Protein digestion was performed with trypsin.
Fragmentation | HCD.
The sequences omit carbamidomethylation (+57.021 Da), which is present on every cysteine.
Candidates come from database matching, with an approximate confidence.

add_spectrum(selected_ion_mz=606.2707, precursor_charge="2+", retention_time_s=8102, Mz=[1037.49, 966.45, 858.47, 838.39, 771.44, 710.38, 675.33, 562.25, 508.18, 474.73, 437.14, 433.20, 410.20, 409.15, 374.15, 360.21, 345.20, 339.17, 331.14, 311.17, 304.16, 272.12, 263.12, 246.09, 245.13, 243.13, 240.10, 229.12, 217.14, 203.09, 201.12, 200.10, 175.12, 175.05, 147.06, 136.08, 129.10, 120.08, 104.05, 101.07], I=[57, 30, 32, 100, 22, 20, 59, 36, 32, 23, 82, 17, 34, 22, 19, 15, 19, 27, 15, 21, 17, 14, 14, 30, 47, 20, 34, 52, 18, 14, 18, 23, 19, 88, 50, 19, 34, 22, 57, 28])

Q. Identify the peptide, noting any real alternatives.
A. [Carbamyl]-MAQYLEEER
Confidence in the match: 0.99

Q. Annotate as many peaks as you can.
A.
| m/z | ion |
|---|---|
| 101.07 | imm(Q) |
| 104.05 | imm(M) |
| 136.08 | imm(Y) |
| 147.06 | a(1) |
| 175.05 | b(1) |
| 175.12 | y(1) |
| 200.10 | int AQ |
| 243.13 | int LE |
| 246.09 | b(2) |
| 304.16 | y(2) |
| 374.15 | b(3) |
| 433.20 | y(3) |
| 474.73 | y(7)-H2O++ |
| 562.25 | y(4) |
| 675.33 | y(5) |
| 838.39 | y(6) |
| 966.45 | y(7) |
| 1037.49 | y(8) |

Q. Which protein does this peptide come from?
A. Coiled-coil domain-containing protein 6 (CCDC6, Q16204), residues 287 to 295.

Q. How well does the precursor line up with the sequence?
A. The calculated m/z is 606.2717, so the error is -1.6 ppm.

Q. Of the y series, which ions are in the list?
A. y1, y2, y3, y4, y5, y6, y7 and y8.

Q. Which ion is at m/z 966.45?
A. The peak at m/z 966.45 belongs to y(7), i.e. the last 7 residues (QYLEEER), charge 1+.